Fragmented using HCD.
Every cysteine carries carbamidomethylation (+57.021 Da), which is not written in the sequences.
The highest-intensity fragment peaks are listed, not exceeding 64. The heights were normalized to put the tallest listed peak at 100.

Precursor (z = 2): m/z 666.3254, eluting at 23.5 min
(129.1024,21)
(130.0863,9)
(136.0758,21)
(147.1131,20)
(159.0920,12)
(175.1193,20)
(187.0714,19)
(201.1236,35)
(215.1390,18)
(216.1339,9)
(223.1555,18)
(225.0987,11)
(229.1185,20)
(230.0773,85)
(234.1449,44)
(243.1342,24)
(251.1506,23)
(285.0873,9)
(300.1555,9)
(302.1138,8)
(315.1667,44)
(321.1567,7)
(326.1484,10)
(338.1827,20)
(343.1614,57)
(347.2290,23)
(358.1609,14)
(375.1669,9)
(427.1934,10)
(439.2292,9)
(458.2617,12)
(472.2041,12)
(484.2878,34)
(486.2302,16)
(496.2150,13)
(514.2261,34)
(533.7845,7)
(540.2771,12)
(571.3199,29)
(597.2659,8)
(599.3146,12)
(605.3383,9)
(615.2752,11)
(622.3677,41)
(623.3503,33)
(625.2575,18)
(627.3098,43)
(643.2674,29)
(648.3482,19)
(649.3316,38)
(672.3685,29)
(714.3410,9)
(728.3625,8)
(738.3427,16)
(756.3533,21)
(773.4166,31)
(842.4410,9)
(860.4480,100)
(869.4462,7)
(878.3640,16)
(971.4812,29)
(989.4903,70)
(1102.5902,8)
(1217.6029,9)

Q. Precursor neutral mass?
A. It is 1330.636 Da, since (m/z − 1.00728) × 2 gives that value.

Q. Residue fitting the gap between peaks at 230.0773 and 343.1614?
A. Taking the difference yields 113.0841, in agreement with leucine or isoleucine (L/I), residue mass 113.0841.

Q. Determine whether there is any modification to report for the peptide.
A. Yes, record carbamylation on the N-terminus.

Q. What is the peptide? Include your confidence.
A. (carb)-ADLESTTSHISK (confident)

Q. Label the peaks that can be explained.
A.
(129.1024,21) y1-H2O
(130.0863,9) y1-NH3
(136.0758,21) ?
(147.1131,20) y1
(159.0920,12) ?
(175.1193,20) ?
(187.0714,19) ?
(201.1236,35) int(IS)
(215.1390,18) int(LE-CO)
(216.1339,9) y2-H2O
(223.1555,18) int(HI-CO)
(225.0987,11) int(SH)
(229.1185,20) int(DL)
(230.0773,85) b2
(234.1449,44) y2
(243.1342,24) int(LE)
(251.1506,23) int(HI)
(285.0873,9) ?
(300.1555,9) ?
(302.1138,8) ?
(315.1667,44) a3
(321.1567,7) ?
(326.1484,10) int(TSH)
(338.1827,20) int(SHI)
(343.1614,57) b3
(347.2290,23) y3
(358.1609,14) int(DLE)
(375.1669,9) ?
(427.1934,10) int(TTSH)
(439.2292,9) int(TSHI)
(458.2617,12) ?
(472.2041,12) b4
(484.2878,34) y4
(486.2302,16) ?
(496.2150,13) ?
(514.2261,34) ?
(533.7845,7) ?
(540.2771,12) ?
(571.3199,29) y5
(597.2659,8) ?
(599.3146,12) ?
(605.3383,9) ?
(615.2752,11) ?
(622.3677,41) ?
(623.3503,33) ?
(625.2575,18) ?
(627.3098,43) ?
(643.2674,29) ?
(648.3482,19) ?
(649.3316,38) ?
(672.3685,29) y6
(714.3410,9) ?
(728.3625,8) ?
(738.3427,16) ?
(756.3533,21) ?
(773.4166,31) y7
(842.4410,9) y8-H2O
(860.4480,100) y8
(869.4462,7) ?
(878.3640,16) ?
(971.4812,29) y9-H2O
(989.4903,70) y9
(1102.5902,8) ?
(1217.6029,9) y11